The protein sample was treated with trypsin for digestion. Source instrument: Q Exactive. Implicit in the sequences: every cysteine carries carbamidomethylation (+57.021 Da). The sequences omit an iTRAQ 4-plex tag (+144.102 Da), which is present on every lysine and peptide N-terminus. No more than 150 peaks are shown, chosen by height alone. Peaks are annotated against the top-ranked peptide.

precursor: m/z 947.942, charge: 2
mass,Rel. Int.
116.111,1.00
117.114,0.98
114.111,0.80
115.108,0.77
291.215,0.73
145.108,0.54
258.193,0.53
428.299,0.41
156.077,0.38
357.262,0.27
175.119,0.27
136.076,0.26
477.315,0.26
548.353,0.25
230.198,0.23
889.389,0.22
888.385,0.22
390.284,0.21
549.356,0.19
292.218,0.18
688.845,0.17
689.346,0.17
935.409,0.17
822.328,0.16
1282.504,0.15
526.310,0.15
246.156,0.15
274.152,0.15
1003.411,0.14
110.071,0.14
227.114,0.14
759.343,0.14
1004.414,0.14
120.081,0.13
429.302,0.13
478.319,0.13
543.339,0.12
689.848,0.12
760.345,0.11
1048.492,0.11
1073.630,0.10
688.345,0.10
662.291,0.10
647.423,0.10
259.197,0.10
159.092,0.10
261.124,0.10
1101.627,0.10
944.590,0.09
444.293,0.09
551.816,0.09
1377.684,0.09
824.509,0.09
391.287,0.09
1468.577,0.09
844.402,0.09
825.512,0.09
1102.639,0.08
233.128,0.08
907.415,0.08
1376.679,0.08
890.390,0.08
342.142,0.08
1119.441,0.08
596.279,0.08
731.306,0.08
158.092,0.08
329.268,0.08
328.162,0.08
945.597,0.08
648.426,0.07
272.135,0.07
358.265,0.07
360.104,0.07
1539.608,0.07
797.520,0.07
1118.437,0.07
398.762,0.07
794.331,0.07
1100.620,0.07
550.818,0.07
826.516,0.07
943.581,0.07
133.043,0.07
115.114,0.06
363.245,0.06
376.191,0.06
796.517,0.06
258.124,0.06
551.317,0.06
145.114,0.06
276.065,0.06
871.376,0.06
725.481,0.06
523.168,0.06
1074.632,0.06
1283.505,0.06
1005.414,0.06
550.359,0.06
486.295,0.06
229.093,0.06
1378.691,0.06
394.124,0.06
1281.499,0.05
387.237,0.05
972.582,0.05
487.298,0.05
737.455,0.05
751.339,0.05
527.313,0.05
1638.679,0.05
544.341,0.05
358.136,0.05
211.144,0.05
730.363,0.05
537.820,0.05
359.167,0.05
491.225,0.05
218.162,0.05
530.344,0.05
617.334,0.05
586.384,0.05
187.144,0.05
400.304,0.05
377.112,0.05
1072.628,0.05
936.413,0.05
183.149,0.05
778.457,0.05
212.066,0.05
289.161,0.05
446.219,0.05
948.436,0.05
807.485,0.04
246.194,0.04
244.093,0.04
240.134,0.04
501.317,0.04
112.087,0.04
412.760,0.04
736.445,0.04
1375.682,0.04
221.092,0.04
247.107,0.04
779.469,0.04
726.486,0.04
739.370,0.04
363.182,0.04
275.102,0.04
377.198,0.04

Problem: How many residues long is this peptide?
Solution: 14 residues.

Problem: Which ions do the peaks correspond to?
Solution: 116.111 reporter ion, 117.114 reporter ion, 114.111 reporter ion, 115.108 reporter ion, 145.108 tag ion, 258.193 b1, 428.299 b3, 357.262 b2, 175.119 y1, 136.076 immonium Y, 230.198 a1, 889.389 y7 M+1, 888.385 y7, 1003.411 y8, 759.343 y6, 1004.414 y8 M+1, 429.302 b3 M+1, 760.345 y6 M+1, 259.197 b1 M+1, 159.092 immonium W, 890.390 y7 M+2, 1119.441 y9 M+1, 596.279 y5, 158.092 y1-NH3, 329.268 a2, 272.135 y2-NH3, 358.265 b2 M+1, 360.104 int. DN[Deamidated]E, 1118.437 y9, 115.114 reporter ion, 376.191 y3, 523.168 int. YDN[Deamidated]E, 1005.414 y8 M+2, 394.124 int. YDN[Deamidated], 1281.499 y10, 359.167 y3-NH3, 400.304 a3, 289.161 y2, 112.087 immonium R-NH3

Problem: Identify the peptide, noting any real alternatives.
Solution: LVAWYDN[Deamidated]EYGYSNR (confidence 0.99)